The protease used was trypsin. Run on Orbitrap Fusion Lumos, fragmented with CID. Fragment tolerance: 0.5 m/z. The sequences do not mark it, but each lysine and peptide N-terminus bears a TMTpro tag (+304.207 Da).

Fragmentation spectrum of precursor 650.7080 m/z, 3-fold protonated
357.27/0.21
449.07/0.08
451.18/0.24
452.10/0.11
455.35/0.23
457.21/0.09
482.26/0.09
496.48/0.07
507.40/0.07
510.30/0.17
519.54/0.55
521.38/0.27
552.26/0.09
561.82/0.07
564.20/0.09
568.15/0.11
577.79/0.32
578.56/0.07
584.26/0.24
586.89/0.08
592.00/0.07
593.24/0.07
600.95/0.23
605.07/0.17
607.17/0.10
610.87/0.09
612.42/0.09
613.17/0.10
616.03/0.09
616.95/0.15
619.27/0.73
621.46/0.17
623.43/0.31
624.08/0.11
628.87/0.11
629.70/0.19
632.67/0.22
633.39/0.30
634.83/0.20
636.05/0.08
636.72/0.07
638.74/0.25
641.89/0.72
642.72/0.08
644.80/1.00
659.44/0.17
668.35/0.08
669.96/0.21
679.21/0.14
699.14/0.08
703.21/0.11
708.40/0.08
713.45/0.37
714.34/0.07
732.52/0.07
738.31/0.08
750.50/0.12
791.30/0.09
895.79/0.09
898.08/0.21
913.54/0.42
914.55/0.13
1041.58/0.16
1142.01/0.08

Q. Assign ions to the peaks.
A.
913.54: y9
1041.58: y10 +Q
521.38: y10^2
619.27: y12^2 +PV
669.96: y13^2 +T
738.31: y14^2 +H
612.42: b3 +GLH
713.45: b4 +T
357.27: b4^2
455.35: b6^2 +PV
519.54: b7^2 +Q
568.15: b8^2 +P
668.35: b10^2 +LS
561.82: y11-H2O^2
457.21: y9^2 or b2-H2O
644.80: parent-H2O^3
714.34: b4 13C
914.55: y9 13C

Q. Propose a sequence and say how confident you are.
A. GLHTPVQPLSSSPGLR
P(correct): 0.99
Also possible: n/a